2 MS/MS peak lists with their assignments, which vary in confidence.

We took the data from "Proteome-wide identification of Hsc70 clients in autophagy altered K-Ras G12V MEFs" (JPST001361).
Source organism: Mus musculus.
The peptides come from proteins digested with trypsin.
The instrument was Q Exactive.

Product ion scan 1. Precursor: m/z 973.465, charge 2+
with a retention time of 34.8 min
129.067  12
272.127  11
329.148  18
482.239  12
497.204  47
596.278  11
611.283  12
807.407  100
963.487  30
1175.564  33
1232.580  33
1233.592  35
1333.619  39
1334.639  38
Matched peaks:
| m/z | ion |
|---|---|
| 129.067 | b2 |
| 272.127 | int AEA |
| 329.148 | b4 |
| 482.239 | y4 |
| 497.204 | b6-NH3 |
| 596.278 | b7-NH3 |
| 611.283 | y5 |
| 807.407 | y7 |
| 963.487 | y9 |
| 1175.564 | y11 |
| 1232.580 | y12 |
| 1233.592 | y12 13C |
| 1333.619 | y13 |
Best hit: GAEAANVTGPDGVPVEGSRY (high, 90%)
Chemical formula: C82H128N24O31; Order not shown by the fragments: G1-A2, E3-A4, A5-V7, P10-D11, G12-V13, P14-V15, G17-Y20

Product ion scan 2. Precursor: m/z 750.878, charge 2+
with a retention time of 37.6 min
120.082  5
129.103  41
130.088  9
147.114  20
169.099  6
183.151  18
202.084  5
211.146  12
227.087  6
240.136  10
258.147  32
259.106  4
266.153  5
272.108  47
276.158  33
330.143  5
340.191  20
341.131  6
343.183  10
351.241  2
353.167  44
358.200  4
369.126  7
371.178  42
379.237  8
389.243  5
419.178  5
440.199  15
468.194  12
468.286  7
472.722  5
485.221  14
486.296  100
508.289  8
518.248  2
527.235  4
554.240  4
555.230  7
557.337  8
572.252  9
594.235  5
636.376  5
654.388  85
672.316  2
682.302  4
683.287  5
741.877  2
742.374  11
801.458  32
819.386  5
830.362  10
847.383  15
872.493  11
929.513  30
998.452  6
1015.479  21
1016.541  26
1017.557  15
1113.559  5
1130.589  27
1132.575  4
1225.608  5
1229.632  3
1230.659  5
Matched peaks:
| m/z | ion |
|---|---|
| 120.082 | Imm-F |
| 129.103 | y1-H2O |
| 130.088 | y1-NH3 |
| 147.114 | y1 |
| 169.099 | int PA |
| 183.151 | int PI-CO |
| 202.084 | int NS |
| 211.146 | int PI |
| 258.147 | y2-H2O |
| 259.106 | int NSG |
| 266.153 | int PAP |
| 272.108 | b2 |
| 276.158 | y2 |
| 330.143 | int NSGA |
| 340.191 | int PIE |
| 343.183 | a3 |
| 353.167 | b3-H2O |
| 371.178 | b3 |
| 379.237 | int PAPI |
| 389.243 | y3 |
| 468.194 | b4-NH3 |
| 468.286 | y4-H2O |
| 472.722 | b9^2 |
| 485.221 | b4 |
| 486.296 | y4 |
| 554.240 | b5-H2O |
| 555.230 | b5-NH3 |
| 557.337 | y5 |
| 572.252 | b5 |
| 636.376 | y6-H2O |
| 654.388 | y6 |
| 682.302 | b7-H2O |
| 683.287 | b7-NH3 |
| 741.877 | p-H2O^2 |
| 742.374 | p-NH3^2 |
| 801.458 | y7 |
| 819.386 | a8 |
| 830.362 | b8-NH3 |
| 847.383 | b8 |
| 872.493 | y8 |
| 929.513 | y9 |
| 998.452 | b10-NH3 |
| 1015.479 | b10 |
| 1016.541 | y10 |
| 1113.559 | y11-NH3 |
| 1130.589 | y11 |
| 1225.608 | b12 |
Best hit: C[Pyro-carbamidomethyl]KVNSGAFPAPIEK (moderate, 75%)